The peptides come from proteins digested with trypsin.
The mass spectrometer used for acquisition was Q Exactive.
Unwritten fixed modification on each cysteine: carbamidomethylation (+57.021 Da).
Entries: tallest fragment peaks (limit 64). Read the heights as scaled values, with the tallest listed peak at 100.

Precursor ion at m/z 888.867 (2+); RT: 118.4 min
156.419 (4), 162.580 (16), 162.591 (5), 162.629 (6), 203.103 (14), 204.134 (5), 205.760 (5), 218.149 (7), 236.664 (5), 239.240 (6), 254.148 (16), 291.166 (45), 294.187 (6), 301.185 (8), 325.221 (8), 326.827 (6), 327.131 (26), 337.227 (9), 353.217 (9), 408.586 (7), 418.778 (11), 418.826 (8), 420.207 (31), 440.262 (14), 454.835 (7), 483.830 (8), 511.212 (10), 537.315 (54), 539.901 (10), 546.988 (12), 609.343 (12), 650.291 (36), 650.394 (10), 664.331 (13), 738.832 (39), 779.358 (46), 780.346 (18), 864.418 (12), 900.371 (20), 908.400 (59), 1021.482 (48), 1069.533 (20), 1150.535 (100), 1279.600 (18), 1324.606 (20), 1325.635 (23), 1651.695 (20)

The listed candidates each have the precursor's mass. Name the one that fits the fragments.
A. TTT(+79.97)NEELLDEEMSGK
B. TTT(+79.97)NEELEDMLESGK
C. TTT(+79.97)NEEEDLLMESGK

Pick B, TTT(+79.97)NEELEDMLESGK.

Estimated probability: 98%
Explained peaks: 1150.535 is y10, 908.400 is y8, 1021.482 is y9, 779.358 is y7, 291.166 is y3, 738.832 is y13-H3PO4++, 420.207 is y4, 203.103 is b2, 664.331 is y6, 204.134 is y2